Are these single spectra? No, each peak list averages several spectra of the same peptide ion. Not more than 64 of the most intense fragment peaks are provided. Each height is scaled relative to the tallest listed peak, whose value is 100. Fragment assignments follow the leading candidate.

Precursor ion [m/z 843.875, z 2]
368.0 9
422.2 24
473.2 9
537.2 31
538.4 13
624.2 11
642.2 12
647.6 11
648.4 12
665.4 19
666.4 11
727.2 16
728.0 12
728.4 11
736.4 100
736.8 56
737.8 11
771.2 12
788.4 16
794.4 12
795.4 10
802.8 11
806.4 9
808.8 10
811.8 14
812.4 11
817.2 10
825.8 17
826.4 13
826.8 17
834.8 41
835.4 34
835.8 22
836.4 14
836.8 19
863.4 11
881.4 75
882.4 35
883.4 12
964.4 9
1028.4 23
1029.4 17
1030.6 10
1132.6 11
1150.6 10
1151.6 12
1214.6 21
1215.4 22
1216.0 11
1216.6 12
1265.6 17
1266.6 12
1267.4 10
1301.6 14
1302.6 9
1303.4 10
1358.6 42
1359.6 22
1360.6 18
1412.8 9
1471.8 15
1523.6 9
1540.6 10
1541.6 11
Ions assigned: 422.2 (y3) | 537.2 (y4) | 665.4 (y5) | 794.4 (y6) | 881.4 (y7) | 1028.4 (y8) | 1214.6 (y9) | 1301.6 (y10) | 1358.6 (y11) | 1471.8 (y12) | 736.4 (y12^2+) | 473.2 (b5) | 806.4 (b7) | 1150.6 (b10) | 1265.6 (b11) | 1412.8 (b12) | 1540.6 (b13) | 648.4 (y5-NH3) | 863.4 (y7-H2O) | 788.4 (b7-H2O) | 1132.6 (b10-H2O) | 1523.6 (b13-NH3) | 834.8 (p-H2O^2+) | 882.4 (y7 isotope) | 1029.4 (y8 isotope) | 1266.6 (b11 isotope) | 1302.6 (y10 isotope) | 1359.6 (y11 isotope) | 1541.6 (b13 isotope)
Potential peptides:
1. SQLGSWM[Oxidation]SEQDFQK (0.99)
Modifications: oxidation on M7
Calculated monoisotopic mass: 1685.7355 Da
Intensity explained: 56%
Cleavages seen: 12 of 13

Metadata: The analysed material came from Danio rerio. Fragmentation mode: CID. Fragments were measured at unit resolution, so match them within 0.5 m/z.